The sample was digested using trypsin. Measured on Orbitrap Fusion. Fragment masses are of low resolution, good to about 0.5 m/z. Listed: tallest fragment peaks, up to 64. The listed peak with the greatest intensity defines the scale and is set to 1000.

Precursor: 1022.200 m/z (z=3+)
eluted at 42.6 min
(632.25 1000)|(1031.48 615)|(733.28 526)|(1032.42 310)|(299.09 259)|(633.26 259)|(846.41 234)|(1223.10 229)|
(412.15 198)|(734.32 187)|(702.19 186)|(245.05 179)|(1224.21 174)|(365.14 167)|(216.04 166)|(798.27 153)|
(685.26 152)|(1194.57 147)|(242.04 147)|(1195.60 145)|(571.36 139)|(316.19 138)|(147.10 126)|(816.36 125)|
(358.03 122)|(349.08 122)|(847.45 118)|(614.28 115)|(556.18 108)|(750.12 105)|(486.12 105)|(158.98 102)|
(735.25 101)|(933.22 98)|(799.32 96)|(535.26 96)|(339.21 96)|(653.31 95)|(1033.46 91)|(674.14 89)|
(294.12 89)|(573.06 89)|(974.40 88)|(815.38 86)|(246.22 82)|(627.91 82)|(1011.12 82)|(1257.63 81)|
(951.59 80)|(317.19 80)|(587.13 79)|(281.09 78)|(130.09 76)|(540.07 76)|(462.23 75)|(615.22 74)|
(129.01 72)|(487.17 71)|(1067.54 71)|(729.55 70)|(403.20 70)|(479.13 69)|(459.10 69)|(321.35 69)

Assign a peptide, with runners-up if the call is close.
* NTTLGNTLQESLDELIQYGQITPGLAFK	firm, 99%

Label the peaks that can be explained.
[(129.01, "y1-H2O"), (130.09, "y1-NH3"), (147.10, "y1"), (216.04, "b2"), (294.12, "y2"), (299.09, "b3-H2O"), (365.14, "y3"), (412.15, "b4-H2O"), (459.10, "a5"), (487.17, "b5"), (535.26, "y5"), (614.28, "y6-H2O"), (632.25, "y6"), (633.26, "y6 13C"), (685.26, "b7-NH3"), (702.19, "b7"), (733.28, "y7"), (734.32, "y7 13C"), (798.27, "b8-NH3"), (799.32, "b8-NH3 13C"), (815.38, "b8"), (846.41, "y8"), (847.45, "y8 13C"), (974.40, "y9"), (1031.48, "y10"), (1032.42, "y10 13C"), (1194.57, "y11")]

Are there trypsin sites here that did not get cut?
None.

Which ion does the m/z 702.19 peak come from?
The identity of the m/z 702.19 peak is b7: the first 7 residues (NTTLGNT), charge 1+.